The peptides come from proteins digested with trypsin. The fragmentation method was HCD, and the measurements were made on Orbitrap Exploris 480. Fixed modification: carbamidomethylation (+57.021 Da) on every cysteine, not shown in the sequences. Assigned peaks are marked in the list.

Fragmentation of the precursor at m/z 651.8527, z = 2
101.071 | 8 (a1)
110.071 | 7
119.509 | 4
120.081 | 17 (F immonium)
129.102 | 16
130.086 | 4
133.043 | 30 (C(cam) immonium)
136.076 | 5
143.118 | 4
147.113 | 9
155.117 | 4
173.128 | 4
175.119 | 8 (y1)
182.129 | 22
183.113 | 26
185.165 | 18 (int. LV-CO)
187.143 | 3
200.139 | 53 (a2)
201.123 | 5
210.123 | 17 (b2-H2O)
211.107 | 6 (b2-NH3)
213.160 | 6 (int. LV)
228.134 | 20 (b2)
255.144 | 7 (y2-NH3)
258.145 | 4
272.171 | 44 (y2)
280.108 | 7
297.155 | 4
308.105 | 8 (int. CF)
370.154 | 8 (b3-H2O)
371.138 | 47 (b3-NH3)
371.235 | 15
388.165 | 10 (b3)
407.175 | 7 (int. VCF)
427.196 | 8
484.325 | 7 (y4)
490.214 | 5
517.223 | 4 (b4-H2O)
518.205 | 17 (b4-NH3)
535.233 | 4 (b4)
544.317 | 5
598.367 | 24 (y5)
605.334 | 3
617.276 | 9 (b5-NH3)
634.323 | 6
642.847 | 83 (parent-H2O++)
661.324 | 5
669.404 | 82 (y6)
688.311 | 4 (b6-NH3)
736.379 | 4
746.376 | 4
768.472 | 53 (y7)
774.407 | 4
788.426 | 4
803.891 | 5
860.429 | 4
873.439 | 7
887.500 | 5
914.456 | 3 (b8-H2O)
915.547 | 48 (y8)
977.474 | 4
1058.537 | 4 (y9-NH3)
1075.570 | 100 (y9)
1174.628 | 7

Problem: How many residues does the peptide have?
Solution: Residue count: 11.

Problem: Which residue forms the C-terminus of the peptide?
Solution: That is arginine (R).

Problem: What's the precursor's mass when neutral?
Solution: Neutral mass: 1301.691 Da; formula: (m/z − 1.00728) × 2.

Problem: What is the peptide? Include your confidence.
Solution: QVCFVANLVPR
Probability correct: 0.99

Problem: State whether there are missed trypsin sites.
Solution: The peptide contains none.